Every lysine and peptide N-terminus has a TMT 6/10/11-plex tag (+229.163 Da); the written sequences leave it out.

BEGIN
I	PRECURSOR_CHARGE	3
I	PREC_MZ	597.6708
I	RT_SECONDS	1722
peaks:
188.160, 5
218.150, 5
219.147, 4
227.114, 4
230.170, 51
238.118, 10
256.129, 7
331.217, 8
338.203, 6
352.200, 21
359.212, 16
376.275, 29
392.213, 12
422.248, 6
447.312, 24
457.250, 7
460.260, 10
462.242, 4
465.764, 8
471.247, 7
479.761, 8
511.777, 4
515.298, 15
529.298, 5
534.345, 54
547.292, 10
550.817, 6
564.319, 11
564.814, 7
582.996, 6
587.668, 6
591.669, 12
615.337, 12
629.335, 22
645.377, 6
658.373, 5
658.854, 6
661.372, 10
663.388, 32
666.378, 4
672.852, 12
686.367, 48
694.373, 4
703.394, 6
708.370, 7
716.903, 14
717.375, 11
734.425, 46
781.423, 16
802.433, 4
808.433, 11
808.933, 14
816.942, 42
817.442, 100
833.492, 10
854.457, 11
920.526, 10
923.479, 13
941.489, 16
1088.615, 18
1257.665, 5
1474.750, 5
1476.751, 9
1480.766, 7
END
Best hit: ETSRPASVAESAK
How sure: 99%
Alternatives: n/a
Modified residues: only the fixed ones
Cleavages seen: 11 of 12
Protein: Microtubule-associated protein futsch (futsch, Q9W596)
Position in protein: 1984-1996
Taxon: Drosophila melanogaster
Precursor neutral mass: 1789.991 Da
Peak labels:
230.170 → cleaved tag
238.118 → PAS-H2O internal
256.129 → PAS internal
331.217 → a1
352.200 → b4++
359.212 → b1
376.275 → y1
392.213 → b5-NH3++
447.312 → y2
460.260 → b2
471.247 → b7-NH3++
479.761 → b7++
529.298 → b8++
534.345 → y3
547.292 → b3
564.814 → b9++
591.669 → prec-H2O+++
629.335 → b10++
645.377 → y4-H2O
663.388 → y4
666.378 → y11++
672.852 → b11++
686.367 → b4-NH3
703.394 → b4
708.370 → b12++
716.903 → y12++
734.425 → y5
833.492 → y6
854.457 → b6-NH3
920.526 → y7
941.489 → b7-NH3
1088.615 → y9
1257.665 → b10

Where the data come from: Species of origin: Drosophila melanogaster. Sample conditions: run type: fraction series; strain: w1118; material: thorax (skeletal muscle), male; mixed conditions: age 1 week and 8 weeks; fraction: 5. Digestion protease: trypsin. Tandem mass spectra were obtained on Orbitrap Fusion by means of HCD fragmentation.